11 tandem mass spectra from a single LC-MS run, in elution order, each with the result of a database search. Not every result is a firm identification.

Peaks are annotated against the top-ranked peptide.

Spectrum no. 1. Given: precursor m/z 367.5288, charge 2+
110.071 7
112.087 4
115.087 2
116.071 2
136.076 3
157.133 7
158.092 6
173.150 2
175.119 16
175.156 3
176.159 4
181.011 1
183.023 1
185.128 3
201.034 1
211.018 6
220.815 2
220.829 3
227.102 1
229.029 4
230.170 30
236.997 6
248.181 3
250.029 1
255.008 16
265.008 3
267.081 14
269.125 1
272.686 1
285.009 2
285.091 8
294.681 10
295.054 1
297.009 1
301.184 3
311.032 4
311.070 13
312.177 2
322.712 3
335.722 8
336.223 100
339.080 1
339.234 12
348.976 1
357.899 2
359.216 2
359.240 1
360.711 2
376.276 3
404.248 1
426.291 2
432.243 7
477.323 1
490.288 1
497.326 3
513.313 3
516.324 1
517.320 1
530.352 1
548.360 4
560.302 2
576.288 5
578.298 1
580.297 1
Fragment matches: none made
Suggested sequence: unassigned

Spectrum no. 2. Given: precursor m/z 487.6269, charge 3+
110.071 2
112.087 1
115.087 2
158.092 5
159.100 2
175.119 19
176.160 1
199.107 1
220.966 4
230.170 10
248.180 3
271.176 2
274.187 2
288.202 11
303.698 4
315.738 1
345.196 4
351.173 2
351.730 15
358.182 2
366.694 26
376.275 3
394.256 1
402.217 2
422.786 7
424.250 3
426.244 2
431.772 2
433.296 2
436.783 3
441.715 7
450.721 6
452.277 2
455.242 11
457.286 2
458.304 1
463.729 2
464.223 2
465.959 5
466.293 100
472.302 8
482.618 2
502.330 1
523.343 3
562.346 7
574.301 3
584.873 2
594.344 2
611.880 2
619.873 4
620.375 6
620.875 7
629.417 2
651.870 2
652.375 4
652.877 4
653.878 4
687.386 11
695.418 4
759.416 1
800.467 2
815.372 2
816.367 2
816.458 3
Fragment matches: none made
Suggested sequence: unassigned

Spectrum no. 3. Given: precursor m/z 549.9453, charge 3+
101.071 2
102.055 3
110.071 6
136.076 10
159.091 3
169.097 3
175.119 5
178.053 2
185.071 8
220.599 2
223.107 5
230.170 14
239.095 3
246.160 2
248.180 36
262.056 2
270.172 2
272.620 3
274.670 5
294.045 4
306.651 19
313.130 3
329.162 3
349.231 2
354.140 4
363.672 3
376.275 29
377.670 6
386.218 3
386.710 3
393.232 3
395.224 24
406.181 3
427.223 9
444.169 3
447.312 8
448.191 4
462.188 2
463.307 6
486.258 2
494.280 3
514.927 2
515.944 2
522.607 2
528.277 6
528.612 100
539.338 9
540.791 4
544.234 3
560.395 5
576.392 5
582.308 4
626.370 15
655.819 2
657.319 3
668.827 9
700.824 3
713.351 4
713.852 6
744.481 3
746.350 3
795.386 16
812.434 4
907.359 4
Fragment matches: none made
Suggested sequence: unidentified

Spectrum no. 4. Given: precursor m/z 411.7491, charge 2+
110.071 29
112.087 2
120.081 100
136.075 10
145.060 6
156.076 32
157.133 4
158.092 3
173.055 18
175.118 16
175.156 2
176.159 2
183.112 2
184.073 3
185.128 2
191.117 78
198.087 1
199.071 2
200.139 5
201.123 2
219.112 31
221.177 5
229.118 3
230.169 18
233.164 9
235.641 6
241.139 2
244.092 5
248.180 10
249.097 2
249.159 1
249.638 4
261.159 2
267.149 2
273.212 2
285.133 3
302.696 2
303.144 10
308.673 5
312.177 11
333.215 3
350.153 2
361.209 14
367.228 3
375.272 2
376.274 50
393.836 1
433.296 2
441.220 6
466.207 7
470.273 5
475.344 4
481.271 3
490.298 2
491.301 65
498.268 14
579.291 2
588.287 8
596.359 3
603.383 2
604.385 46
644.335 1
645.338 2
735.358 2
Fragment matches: none made
Suggested sequence: unassigned

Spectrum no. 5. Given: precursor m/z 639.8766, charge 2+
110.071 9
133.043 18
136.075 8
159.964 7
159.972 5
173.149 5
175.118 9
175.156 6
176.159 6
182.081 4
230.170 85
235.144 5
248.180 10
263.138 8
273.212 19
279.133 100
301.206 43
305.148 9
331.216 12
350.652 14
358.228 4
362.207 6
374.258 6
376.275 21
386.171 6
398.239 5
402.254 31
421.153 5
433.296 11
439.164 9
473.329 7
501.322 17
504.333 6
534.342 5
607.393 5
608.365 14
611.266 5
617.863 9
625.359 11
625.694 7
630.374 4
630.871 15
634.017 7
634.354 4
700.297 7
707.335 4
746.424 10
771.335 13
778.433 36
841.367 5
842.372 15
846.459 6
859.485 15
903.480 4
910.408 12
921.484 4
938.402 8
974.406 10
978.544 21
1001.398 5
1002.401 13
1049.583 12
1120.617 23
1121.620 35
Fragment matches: none made
Suggested sequence: unassigned

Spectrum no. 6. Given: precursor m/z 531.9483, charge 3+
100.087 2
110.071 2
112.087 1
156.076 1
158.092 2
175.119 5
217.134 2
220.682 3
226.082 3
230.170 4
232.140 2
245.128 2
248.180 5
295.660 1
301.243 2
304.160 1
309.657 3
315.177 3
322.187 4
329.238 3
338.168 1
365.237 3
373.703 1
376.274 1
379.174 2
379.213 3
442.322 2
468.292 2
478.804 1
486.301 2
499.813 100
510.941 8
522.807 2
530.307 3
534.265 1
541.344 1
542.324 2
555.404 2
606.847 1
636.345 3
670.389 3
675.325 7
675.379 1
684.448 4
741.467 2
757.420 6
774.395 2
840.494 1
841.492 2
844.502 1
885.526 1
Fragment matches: none made
Suggested sequence: no reliable match

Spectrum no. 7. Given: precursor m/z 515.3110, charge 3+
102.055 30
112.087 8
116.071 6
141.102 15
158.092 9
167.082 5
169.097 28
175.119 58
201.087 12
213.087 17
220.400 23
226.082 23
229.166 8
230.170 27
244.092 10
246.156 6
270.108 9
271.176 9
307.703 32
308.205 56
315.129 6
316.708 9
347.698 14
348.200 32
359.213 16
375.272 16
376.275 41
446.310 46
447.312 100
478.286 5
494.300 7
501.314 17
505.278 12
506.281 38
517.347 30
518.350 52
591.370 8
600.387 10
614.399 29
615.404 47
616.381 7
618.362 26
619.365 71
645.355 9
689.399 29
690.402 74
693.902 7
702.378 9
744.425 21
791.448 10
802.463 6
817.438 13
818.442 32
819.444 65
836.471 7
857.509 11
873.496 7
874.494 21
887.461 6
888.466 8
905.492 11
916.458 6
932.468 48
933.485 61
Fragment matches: none made
Suggested sequence: no peptide assigned

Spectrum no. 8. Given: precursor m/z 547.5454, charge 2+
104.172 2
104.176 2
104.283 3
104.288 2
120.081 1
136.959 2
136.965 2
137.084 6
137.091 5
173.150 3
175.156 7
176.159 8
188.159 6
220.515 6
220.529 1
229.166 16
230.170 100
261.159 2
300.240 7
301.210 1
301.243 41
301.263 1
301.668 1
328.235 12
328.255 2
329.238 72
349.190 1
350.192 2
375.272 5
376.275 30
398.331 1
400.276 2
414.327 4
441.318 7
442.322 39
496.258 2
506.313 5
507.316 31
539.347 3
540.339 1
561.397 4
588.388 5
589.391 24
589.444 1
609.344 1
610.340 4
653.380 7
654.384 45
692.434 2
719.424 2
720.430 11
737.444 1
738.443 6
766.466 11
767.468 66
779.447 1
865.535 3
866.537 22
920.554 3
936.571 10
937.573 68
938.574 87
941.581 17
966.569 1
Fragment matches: none made
Suggested sequence: unknown

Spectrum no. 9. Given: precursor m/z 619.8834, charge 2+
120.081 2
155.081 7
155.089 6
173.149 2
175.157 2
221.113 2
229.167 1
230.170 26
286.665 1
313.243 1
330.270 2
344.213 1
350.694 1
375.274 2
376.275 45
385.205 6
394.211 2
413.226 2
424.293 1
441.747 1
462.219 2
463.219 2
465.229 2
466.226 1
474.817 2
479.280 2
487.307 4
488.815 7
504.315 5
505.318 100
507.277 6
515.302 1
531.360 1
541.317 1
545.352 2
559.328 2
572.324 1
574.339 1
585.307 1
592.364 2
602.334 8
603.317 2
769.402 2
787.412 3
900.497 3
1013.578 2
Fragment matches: none made
Suggested sequence: no peptide assigned

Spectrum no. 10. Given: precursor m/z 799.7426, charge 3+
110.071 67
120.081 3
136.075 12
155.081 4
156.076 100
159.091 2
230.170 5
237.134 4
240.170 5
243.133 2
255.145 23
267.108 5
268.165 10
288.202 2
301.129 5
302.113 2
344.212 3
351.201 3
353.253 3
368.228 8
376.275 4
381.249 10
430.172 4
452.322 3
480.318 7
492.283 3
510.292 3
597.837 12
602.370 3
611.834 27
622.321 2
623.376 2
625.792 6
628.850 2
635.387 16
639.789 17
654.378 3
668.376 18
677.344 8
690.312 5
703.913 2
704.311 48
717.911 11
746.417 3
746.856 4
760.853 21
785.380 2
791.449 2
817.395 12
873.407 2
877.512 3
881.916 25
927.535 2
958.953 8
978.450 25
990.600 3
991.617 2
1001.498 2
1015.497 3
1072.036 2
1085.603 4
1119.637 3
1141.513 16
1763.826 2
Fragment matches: none made
Suggested sequence: none found

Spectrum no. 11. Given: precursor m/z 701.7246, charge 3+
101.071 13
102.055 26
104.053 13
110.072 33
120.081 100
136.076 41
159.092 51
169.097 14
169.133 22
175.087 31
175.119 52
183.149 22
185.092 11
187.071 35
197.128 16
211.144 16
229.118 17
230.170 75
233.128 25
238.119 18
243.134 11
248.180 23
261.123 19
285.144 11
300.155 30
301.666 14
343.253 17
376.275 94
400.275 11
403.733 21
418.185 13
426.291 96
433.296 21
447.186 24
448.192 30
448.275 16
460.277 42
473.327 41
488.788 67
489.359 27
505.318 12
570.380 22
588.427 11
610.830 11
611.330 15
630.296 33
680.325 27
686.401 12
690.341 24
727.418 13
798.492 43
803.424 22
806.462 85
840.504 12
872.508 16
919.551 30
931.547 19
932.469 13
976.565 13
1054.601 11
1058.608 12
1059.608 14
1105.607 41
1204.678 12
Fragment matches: 102.055 E immonium | 136.076 Y immonium | 175.119 y(1) | 230.170 intact tag | 570.380 b(4) | 690.341 y(6) | 798.492 b(6) | 803.424 y(7) | 932.469 y(8) | 1058.608 b(8) | 1059.608 b(8) M+1
Suggested sequence: (tmt)-VGALLDPYLEIAEVTDR (prob. 90%)
Cleavages seen: 7 of 16; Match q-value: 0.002; Residues whose order the peaks leave open: V1-L4, L5-D6, P7-Y8, A12-D16

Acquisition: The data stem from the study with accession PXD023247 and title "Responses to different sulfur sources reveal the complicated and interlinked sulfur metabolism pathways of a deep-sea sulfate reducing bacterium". Origin (species): Oceanidesulfovibrio marinus. The proteins had been digested by trypsin. Measured on Q Exactive Plus (HCD).